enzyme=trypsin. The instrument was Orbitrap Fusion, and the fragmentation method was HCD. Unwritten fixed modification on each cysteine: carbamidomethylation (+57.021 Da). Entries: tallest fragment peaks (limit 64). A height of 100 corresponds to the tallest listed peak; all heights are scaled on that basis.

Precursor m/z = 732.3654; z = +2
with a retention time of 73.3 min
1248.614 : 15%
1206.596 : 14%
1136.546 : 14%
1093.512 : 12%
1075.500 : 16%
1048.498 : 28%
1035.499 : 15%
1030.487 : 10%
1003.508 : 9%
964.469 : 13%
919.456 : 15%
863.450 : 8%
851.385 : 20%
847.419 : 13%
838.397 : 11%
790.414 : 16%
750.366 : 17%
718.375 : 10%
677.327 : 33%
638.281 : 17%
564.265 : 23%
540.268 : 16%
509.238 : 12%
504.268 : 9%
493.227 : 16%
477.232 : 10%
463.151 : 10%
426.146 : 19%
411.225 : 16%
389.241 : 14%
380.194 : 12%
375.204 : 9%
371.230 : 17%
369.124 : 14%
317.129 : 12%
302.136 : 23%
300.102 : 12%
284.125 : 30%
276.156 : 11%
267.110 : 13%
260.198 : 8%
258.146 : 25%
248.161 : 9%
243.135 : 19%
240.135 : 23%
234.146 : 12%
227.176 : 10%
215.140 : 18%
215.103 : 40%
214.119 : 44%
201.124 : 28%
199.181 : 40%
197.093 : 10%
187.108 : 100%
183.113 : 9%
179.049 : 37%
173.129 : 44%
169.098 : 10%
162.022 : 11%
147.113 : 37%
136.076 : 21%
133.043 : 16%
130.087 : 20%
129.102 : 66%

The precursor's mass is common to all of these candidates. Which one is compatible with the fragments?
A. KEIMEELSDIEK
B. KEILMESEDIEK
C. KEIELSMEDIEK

Answer: C

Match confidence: probable, 90%
Ions assigned:
y1-H2O	129.102
y1-NH3	130.087
y1	147.113
b2-H2O	240.135
b2	258.146
y2	276.156
b3	371.230
y3	389.241
y4	504.268
y7	851.385
y8	964.469
b9	1075.500
y9	1093.512
y10	1206.596
Apparently also in the isolation window: DVSIEEIHEYTK (2+), giving b2 215.103, y2 248.161, b3 302.136, y3 411.225, y4 540.268, y5 677.327, y6 790.414, y7 919.456, y8 1048.498, y10 1248.614